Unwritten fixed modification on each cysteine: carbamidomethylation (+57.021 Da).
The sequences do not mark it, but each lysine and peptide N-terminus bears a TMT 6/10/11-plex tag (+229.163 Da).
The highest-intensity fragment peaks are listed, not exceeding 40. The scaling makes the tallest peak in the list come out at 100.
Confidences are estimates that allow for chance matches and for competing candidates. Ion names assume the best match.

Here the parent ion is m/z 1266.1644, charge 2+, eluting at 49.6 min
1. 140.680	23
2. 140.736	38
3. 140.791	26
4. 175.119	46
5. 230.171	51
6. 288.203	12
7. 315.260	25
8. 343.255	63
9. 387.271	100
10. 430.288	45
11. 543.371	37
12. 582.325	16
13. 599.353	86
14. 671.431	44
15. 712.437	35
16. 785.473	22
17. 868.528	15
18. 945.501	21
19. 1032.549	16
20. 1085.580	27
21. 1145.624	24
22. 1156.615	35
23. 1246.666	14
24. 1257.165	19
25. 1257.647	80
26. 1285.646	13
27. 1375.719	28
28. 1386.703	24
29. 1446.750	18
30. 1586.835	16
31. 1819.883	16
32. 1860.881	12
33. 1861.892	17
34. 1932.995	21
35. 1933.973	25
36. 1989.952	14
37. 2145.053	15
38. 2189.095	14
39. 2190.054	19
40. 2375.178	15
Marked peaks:
mz,ion
175.119,y1
288.203,y2
387.271,y3
599.353,y5
712.437,y6
868.528,y8
1085.580,y10
1156.615,y11
1285.646,y12
1386.703,y13
1586.835,y15
1860.881,y17
2189.095,y20
343.255,b1
430.288,b2
543.371,b3
671.431,b4
785.473,b5
945.501,b6
1032.549,b7
1145.624,b8
1246.666,b9
1375.719,b10
1446.750,b11
1819.883,b15
1932.995,b16
2145.053,b18
582.325,y5-NH3
315.260,a1
1257.165,parent-H2O++
1257.647,parent-NH3++
230.171,whole tag
1861.892,y17 iso1
Ranking:
- LSLQNCSLTEAGCGVLPDVLR - 99%
PTMs: only the fixed ones; Formula: C104[13C]4H184N29[15N]O35S2; Theoretical neutral mass: 2530.3086 Da; Precursor error: +2.2 ppm; Share of listed intensity explained: 86%; Backbone bonds with an ion: 17 of 20; Source protein: Ribonuclease inhibitor (Rnh1, P29315); Protein positions: 85-105; Taxon: Rattus norvegicus; Order not fixed by the main ion series: G12-C13, G14-V15, P17-D18

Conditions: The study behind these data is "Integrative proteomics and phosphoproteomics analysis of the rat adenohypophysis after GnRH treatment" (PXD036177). The biological source of the sample is Rattus norvegicus. The sample: material: adenohypophysis; multiplexed conditions: negative control and GnRH (gonadorelin) treated. Protein digestion was performed with trypsin. Run on Q Exactive HF, fragmented with HCD.